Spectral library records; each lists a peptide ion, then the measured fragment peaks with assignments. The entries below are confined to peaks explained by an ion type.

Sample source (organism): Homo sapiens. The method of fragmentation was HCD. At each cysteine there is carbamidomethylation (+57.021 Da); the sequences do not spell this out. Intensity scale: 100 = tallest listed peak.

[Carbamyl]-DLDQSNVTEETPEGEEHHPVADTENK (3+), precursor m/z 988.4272
(129.102, 21) y1-H2O, (159.040, 13) b1,
(183.113, 8) int(VT-H2O), (201.124, 27) int(VT),
(202.083, 14) int(SN), (203.103, 8) int(TE-CO),
(214.119, 12) int(NV), (216.098, 11) int(QS),
(227.103, 32) int(PE), (229.118, 51) int(LD),
(231.098, 27) int(TE), (244.093, 23) int(DQ),
(244.129, 10) a2, (261.155, 38) y2,
(272.124, 43) b2, (284.124, 27) int(PEG),
(301.150, 10) int(SNV), (342.131, 8) int(TEE-H2O),
(357.175, 26) int(LDQ), (360.141, 17) int(TEE),
(369.142, 18) b3-H2O, (372.187, 8) y3-H2O,
(387.151, 46) b3, (413.168, 10) int(PEGE),
(444.210, 8) int(LDQS), (445.167, 9) int(DQSN),
(461.188, 13) int(TEET), (491.244, 44) y4,
(515.211, 16) b4, (584.232, 12) b5-H2O,
(602.242, 21) b5, (606.268, 19) y5,
(677.311, 24) y6, (679.271, 13) int(PEGEEH),
(731.835, 15) y13^2, (798.328, 11) b7-NH3,
(815.356, 16) b7, (835.876, 12) y15-H2O^2,
(844.879, 56) y15^2, (856.410, 10) y8-NH3,
(873.431, 100) y8, (895.405, 27) y16^2,
(950.922, 8) y17-H2O^2, (959.926, 6) y17^2,
(992.486, 11) y9-H2O, (1010.486, 22) y9,
(1015.941, 8) y18-NH3^2, (1024.453, 13) y18^2,
(1065.973, 9) y19-H2O^2, (1066.475, 15) y19-NH3^2,
(1074.969, 33) y19^2, (1124.514, 9) y20^2,
(1147.560, 16) y10, (1216.540, 9) y22-NH3^2,
(1225.052, 15) y22^2, (1462.672, 10) y13,
(1688.748, 34) y15, (1789.831, 9) y16
Confidence: 99%

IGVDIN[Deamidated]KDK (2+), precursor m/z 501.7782
(129.103, 88) y1-H2O, (130.087, 21) y1-NH3,
(143.119, 17) a2, (147.113, 38) y1,
(171.114, 28) b2, (244.131, 5) y2-H2O,
(262.141, 20) y2, (272.126, 6) int(GVD),
(385.210, 7) b4, (390.237, 17) y3,
(416.725, 16) y7^2, (445.237, 37) y8^2,
(505.265, 14) y4, (618.347, 29) y5,
(715.367, 5) y6-H2O, (733.376, 83) y6,
(832.445, 17) y7, (889.466, 100) y8
Confidence: 99%

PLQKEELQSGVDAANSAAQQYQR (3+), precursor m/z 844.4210
(101.072, 28) Imm-Q, (129.103, 22) int(GV-CO),
(136.076, 9) Imm-Y, (157.098, 7) int(GV),
(159.077, 8) int(SA), (175.119, 42) y1,
(183.149, 41) a2, (186.087, 8) int(AN),
(187.071, 16) int(DA), (200.104, 4) int(AQ),
(202.082, 10) int(NS), (211.144, 25) b2,
(216.097, 8) int(QS), (226.119, 6) int(SGV-H2O),
(242.150, 25) int(LQ), (244.129, 8) int(SGV),
(255.109, 4) int(QSG-H2O), (272.124, 7) int(GVD),
(273.119, 13) int(QSG), (286.150, 8) y2-NH3,
(303.177, 24) y2, (339.203, 33) b3,
(359.156, 17) int(SGVD), (371.193, 10) int(ELQ),
(386.202, 4) int(QKE), (466.242, 33) y3,
(467.300, 8) b4, (483.764, 7) b8^2,
(527.284, 4) b9^2, (546.789, 4) b10-H2O^2,
(547.283, 7) b10-NH3^2, (555.791, 11) b10^2,
(577.278, 8) y4-NH3, (594.300, 38) y4,
(596.334, 10) b5, (605.322, 4) b11^2,
(653.832, 7) b12-H2O^2, (654.330, 9) b12-NH3^2,
(662.841, 44) b12^2, (698.353, 7) b13^2,
(698.859, 8) b13^2+i, (705.336, 12) y5-NH3,
(722.357, 42) y5, (725.385, 23) b6,
(776.366, 8) y6-NH3, (793.395, 85) y6,
(834.408, 7) b16^2, (838.469, 24) b7,
(847.410, 7) y16^2, (864.433, 72) y7,
(934.434, 7) y8-NH3, (951.463, 79) y8,
(966.524, 28) b8, (1047.501, 4) y9-H2O,
(1048.482, 29) y9-NH3, (1053.554, 7) b9,
(1065.508, 100) y9, (1110.571, 13) b10,
(1119.526, 21) y10-NH3, (1136.544, 56) y10,
(1190.548, 9) y11-NH3, (1207.589, 24) y11,
(1209.624, 14) b11, (1305.594, 16) y12-NH3,
(1322.607, 37) y12, (1466.733, 7) b14,
(1565.726, 8) y15
Confidence: 99%

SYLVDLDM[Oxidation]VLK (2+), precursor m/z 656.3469
(129.102, 9) y1-H2O, (130.086, 7) y1-NH3,
(136.076, 19) Imm-Y, (147.113, 9) y1,
(185.165, 14) int(LV-CO), (213.160, 5) int(LV),
(215.102, 3) int(VD), (223.108, 100) a2,
(242.187, 2) y2-H2O, (249.160, 5) int(YL-CO),
(251.103, 59) b2, (260.197, 6) y2,
(277.153, 3) int(YL), (328.187, 3) int(LVD),
(344.145, 6) int(DLD), (359.266, 3) y3,
(364.187, 15) b3, (376.153, 3) int(LDM[Oxidation]),
(442.302, 5) y4-CH4SO, (491.180, 8) int(DLDM[Oxidation]),
(506.301, 4) y4, (621.326, 6) y5,
(670.415, 6) y6-CH4SO, (734.412, 8) y6,
(785.439, 20) y7-CH4SO, (849.440, 20) y7,
(884.508, 17) y8-CH4SO, (948.505, 15) y8,
(997.593, 13) y9-CH4SO, (1061.595, 5) y9
Confidence: 99%